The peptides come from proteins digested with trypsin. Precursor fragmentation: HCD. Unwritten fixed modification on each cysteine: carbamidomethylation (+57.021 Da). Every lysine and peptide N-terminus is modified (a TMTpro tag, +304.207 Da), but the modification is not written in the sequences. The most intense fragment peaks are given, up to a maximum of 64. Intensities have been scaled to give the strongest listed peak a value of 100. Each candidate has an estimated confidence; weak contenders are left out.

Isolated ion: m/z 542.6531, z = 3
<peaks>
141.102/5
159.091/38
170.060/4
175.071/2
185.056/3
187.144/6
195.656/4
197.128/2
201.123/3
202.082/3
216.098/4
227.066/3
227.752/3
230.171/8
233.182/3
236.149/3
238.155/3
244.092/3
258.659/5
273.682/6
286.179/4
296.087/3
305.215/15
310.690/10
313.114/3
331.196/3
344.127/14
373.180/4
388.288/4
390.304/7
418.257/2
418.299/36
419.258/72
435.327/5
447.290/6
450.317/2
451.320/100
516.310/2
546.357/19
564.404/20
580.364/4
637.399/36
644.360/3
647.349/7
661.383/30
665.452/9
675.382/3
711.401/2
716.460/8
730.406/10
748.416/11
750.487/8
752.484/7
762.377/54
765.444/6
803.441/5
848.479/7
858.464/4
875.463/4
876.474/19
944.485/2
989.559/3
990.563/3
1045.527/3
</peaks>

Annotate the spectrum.
* 451.320 = y1
* 637.399 = y2
* 750.487 = y3
* 418.299 = b1
* 546.357 = b2
* 661.383 = b3
* 748.416 = b4
* 876.474 = b5
* 989.559 = b6
* 310.690 = y2-NH3++
* 644.360 = b3-NH3
* 730.406 = b4-H2O
* 858.464 = b5-H2O
* 390.304 = a1
* 848.479 = a5
* 216.098 = internal SQ
* 244.092 = internal QD
* 159.091 = imm W
* 305.215 = cleaved tag
* 990.563 = b6 M+1

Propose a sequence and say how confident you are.
LQDSQLWK
ID confidence: almost certain

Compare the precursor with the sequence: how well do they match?
The error is -3.6 ppm, given a calculated m/z of 542.6551.

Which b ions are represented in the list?
b1, b2, b3, b4, b5 and b6.

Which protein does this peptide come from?
Nuclear pore complex protein Nup205 (NUP205, Q92621), residues 314 to 321.

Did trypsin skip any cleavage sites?
The peptide contains none.